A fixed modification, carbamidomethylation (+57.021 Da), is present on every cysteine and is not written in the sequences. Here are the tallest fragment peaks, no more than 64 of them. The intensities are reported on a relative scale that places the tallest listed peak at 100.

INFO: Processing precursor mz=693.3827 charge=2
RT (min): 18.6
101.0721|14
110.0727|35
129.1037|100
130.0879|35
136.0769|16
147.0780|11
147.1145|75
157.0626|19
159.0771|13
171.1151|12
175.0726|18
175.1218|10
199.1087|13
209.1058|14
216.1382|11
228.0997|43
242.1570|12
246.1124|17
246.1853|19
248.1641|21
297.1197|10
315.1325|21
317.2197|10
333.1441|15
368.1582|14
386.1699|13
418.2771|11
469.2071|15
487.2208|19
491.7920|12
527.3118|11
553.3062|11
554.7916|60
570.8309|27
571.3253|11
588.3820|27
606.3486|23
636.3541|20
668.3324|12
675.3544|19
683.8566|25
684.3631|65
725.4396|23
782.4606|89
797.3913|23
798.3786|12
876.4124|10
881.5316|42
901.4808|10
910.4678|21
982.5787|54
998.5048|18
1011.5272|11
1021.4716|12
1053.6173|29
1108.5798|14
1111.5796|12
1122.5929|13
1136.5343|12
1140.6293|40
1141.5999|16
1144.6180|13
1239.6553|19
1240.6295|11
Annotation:
y1 +K: 147.1145
y2 +V: 246.1853
y3 +A: 317.2197
y4 +T: 418.2771
y6 +GL: 588.3820
y7 +H: 725.4396
y8 +G: 782.4606
y9 +V: 881.5316
y10 +T: 982.5787
y10²⁺: 491.7920
y11 +A: 1053.6173
y11²⁺: 527.3118
y12²⁺ +S: 570.8309
y13²⁺ +A: 606.3486
b2 +SS: 175.0726
b3 +A: 246.1124
b4 +S: 333.1441
b9: 798.3786
b14: 1239.6553
y1-H2O: 129.1037
y1-NH3: 130.0879
b2-H2O: 157.0626
b3-H2O: 228.0997
b4-H2O: 315.1325
b5-H2O: 386.1699
b6-H2O: 487.2208
a2: 147.0780
p-H2O²⁺: 684.3631
int(SA): 159.0771
int(GL): 171.1151
imm. H: 110.0727
Putative IDs:
* SSASATVGHGLTAVK (confidence 0.99)
PTMs: none | Molecular formula: C58H100N18O21 | Mass error: +14.3 ppm | Bonds covered: 12 of 14 | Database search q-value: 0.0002 | Protein match: Protein NOXP20 (FAM114A1, Q8IWE2) | Taxon: Homo sapiens | Observed mass: 1384.751 Da

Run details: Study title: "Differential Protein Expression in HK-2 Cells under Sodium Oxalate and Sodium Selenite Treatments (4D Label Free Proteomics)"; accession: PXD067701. Taxon: Homo sapiens. Digestion enzyme: trypsin. Instrument: Q Exactive; fragmentation: HCD.